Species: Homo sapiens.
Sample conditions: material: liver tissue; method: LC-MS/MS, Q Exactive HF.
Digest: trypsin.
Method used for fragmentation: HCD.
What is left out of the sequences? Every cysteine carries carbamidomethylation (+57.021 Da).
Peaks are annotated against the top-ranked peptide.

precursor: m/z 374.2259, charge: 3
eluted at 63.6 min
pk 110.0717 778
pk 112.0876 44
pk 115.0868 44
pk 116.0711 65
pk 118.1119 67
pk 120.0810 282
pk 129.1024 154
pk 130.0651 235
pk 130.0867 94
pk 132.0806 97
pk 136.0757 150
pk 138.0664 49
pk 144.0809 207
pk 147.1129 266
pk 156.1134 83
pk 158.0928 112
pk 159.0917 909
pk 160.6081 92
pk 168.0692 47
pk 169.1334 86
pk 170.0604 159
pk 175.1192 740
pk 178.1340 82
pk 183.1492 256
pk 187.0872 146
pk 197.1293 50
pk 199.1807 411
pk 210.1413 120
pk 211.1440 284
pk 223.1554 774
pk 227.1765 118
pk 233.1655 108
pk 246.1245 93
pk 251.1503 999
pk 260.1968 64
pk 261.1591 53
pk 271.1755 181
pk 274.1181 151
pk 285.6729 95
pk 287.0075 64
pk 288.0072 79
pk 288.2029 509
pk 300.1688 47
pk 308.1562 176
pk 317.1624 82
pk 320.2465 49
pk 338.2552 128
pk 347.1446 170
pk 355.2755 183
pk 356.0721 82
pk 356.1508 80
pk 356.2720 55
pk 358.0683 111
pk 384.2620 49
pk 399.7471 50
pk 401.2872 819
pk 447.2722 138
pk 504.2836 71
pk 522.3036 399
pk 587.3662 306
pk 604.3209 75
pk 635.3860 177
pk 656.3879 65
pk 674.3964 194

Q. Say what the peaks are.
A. 175.1192 (y(1)); 288.2029 (y(2)); 401.2872 (y(3)); 587.3662 (y(4)); 674.3964 (y(5)); 251.1503 (b(2)); 447.2722 (b(4)); 158.0928 (y(1)-NH3); 271.1755 (y(2)-NH3); 384.2620 (y(3)-NH3); 285.6729 (y(4)-NH3^2); 656.3879 (y(5)-H2O); 223.1554 (a(2)); 169.1334 (PV-CO internal); 183.1492 (IP-CO internal); 197.1293 (PV internal); 199.1807 (LI-CO internal); 211.1440 (IP internal); 227.1765 (LI internal); 246.1245 (SW-CO internal); 274.1181 (SW internal); 300.1688 (WL internal); 110.0717 (immonium H); 112.0876 (immonium R-NH3); 159.0917 (immonium W)

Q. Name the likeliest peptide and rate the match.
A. HIPVSWLIR [0.99]

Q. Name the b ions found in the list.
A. b2 and b4.

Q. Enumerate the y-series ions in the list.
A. y1, y2, y3, y4 and y5.

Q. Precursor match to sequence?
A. Calc. m/z 374.2257, error +0.5 ppm.

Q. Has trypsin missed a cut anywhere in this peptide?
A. No.